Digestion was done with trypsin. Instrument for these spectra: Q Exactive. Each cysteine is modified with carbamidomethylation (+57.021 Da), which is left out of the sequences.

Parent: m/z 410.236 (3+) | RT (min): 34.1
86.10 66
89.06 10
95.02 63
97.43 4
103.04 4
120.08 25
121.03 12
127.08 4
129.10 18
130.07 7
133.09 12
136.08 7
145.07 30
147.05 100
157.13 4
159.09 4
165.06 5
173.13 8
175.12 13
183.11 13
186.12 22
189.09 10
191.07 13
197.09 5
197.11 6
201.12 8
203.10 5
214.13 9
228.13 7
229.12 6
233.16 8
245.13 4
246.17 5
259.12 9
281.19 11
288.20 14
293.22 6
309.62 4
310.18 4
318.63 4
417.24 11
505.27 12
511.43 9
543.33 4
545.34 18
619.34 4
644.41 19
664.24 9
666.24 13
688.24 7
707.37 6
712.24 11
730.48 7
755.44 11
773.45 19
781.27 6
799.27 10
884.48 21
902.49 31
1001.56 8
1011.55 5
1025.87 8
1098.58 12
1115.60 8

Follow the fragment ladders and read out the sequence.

Precursor record: m/z 410.236 | charge 3+ | neutral mass 1227.686 Da.

Here is the y series, read from the C-terminus and starting from water plus a proton (19.018):
y1 175.12: +156.10 = R
y2 288.20: +113.08 = L/I
y3 417.24: +129.04 = E
y4 545.34: +128.10 = K
y5 644.41: +99.07 = V
y6 773.45: +129.04 = E
y7 902.49: +129.04 = E
y8 1001.56: +99.07 = V
y9 1115.60: +114.04 = N
Subtract the last y ion from the whole peptide (MH+): 113.09 = L/I

Calculated mass 1227.682 Da; matched peptide LNVEEVKELR. Note that the steps do not separate L from I.

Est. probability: 0.99
Annotation: 86.10 (imm(L/I)) | 175.12 (y1) | 228.13 (b2) | 288.20 (y2) | 310.18 (b3-NH3) | 417.24 (y3) | 545.34 (y4) | 644.41 (y5) | 755.44 (y6-H2O) | 773.45 (y6) | 884.48 (y7-H2O) | 902.49 (y7) | 1001.56 (y8) | 1098.58 (y9-NH3) | 1115.60 (y9)